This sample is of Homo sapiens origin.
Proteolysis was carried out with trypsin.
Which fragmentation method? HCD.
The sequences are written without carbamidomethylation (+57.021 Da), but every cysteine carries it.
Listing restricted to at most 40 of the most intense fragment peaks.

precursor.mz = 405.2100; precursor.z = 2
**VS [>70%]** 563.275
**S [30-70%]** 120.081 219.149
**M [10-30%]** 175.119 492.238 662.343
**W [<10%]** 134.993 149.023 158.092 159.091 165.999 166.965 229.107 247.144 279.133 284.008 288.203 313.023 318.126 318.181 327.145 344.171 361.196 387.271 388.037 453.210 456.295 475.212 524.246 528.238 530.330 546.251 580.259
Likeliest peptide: FVAMWR
Confidence in the match: confident
Matched intensity: 86% | Bond coverage: 5 of 5 | Observed mass: 808.405 Da | Order taken from the database: none
Explained peaks: 120.081 F immonium, 158.092 y1-NH3+, 159.091 W immonium, 175.119 y1+, 219.149 a2+, 247.144 b2+, 318.126 internal MW, 318.181 b3+, 344.171 y2-NH3+, 361.196 y2+, 475.212 y3-NH3+, 492.238 y3+, 546.251 y4-NH3+, 563.275 y4+, 662.343 y5+